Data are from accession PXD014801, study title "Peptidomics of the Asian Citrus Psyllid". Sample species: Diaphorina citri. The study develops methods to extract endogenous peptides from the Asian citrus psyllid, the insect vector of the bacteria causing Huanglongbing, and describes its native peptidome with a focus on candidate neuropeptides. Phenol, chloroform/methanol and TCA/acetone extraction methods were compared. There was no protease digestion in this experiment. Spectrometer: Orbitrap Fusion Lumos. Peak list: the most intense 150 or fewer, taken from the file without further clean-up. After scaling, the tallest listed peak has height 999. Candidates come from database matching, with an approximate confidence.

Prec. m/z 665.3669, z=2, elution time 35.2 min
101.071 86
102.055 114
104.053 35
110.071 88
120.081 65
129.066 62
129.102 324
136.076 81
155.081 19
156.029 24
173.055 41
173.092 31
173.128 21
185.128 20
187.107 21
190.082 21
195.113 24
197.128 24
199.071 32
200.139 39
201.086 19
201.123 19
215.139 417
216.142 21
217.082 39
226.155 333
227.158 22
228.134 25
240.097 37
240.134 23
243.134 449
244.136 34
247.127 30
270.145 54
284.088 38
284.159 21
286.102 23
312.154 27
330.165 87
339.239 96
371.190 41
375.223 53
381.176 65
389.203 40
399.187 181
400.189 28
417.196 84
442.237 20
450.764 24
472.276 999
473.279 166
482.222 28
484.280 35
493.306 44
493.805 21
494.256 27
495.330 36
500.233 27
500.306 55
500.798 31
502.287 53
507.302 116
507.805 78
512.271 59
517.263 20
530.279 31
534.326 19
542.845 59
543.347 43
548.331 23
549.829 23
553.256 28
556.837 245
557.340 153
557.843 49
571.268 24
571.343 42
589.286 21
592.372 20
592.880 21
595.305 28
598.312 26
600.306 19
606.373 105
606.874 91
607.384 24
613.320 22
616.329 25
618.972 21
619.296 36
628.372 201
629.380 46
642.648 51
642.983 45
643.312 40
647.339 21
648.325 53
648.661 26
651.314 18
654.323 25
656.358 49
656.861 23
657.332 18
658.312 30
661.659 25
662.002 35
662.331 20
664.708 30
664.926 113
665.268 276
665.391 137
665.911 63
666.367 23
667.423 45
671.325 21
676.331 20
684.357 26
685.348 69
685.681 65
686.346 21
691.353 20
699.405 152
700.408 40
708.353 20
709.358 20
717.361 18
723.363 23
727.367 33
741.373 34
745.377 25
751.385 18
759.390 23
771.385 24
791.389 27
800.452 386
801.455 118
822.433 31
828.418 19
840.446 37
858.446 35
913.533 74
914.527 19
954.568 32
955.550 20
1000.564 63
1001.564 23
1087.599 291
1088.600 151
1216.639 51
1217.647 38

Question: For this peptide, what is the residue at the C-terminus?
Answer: Aspartate, i.e. D.

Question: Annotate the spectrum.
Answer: y2 at 247.127; y3 at 375.223; y4 at 472.276; y5 at 571.343; y6 at 628.372; y7 at 699.405; y8 at 800.452; y9 at 913.533; y10 at 1000.564; y11 at 1087.599; y12 at 1216.639; b2 at 243.134; b3 at 330.165; b4 at 417.196; b5 at 530.279; b8 at 759.390; b9 at 858.446; y12-17^2+ at 600.306; b3-18 at 312.154; b4-18 at 399.187; b5-18 at 512.271; b6-18 at 613.320; b7-18 at 684.357; b8-18 at 741.373; b9-18 at 840.446; a2 at 215.139; a4 at 389.203; a5 at 502.287; parent-18^2+ at 656.358; int. AG-28 at 101.071; int. AG at 129.066; int. TA-18 at 155.081; int. TA at 173.092; int. SI-28 at 173.128; int. VP at 197.128; int. ES-18 at 199.071; int. SI at 201.123; int. ES at 217.082; int. PK at 226.155; int. AGV at 228.134; int. PKL at 339.239; E immonium at 102.055; a2 isotope at 216.142; int. PK isotope at 227.158; b2 isotope at 244.136; b4-18 isotope at 400.189; y4 isotope at 473.279; y6 isotope at 629.380; parent-18^2+ isotope at 656.861; y7 isotope at 700.408; y8 isotope at 801.455; y10 isotope at 1001.564; y11 isotope at 1088.600; y12 isotope at 1217.647

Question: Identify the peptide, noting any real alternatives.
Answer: IESSITAGVPKLD [almost certain]

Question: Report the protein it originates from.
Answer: Cathepsin B (LOC103512056, A0A1S4EF85), residues 168 to 180.

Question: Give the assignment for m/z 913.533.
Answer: mz=913.533; ion=y9; description=the last 9 residues (ITAGVPKLD), charge 1+

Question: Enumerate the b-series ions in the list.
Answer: b2, b3, b4, b5, b8 and b9.